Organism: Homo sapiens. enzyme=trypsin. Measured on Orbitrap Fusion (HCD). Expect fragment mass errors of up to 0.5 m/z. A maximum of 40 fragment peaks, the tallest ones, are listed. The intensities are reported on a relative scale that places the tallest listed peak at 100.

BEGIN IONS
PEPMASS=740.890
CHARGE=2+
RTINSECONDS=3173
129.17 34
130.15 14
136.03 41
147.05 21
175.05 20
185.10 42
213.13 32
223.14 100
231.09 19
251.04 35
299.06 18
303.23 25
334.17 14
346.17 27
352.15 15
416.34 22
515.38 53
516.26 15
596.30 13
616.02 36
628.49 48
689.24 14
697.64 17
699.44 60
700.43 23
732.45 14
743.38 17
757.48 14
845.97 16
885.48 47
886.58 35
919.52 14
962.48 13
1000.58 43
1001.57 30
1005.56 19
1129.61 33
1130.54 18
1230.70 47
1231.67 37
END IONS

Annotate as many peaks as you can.
y1-H2O = 129.17, Imm-Y = 136.03, y1 = 147.05, a2 = 223.14, b2 = 251.04, y2 = 303.23, b3-H2O = 334.17, b3 = 352.15, y3 = 416.34, y4 = 515.38, y4 iso1 = 516.26, b5 = 596.30, y10++ = 616.02, y5 = 628.49, y11++ = 697.64, y6 = 699.44, y6 iso1 = 700.43, y7 = 885.48, y8 = 1000.58, y8 iso1 = 1001.57, y9 = 1129.61, y9 iso1 = 1130.54, y10 = 1230.70, y10 iso1 = 1231.67

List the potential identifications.
SYTEDWAIVIRK
Probability: 99%

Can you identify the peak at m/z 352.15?
At m/z 352.15: b3, corresponding to the first 3 residues (SYT), charge 1+.

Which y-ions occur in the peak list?
y1, y2, y3, y4, y5, y6, y7, y8, y9, y10 and y11.

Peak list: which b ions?
b2, b3 and b5.

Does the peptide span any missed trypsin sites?
The enzyme failed to cut after R11, giving a count of 1.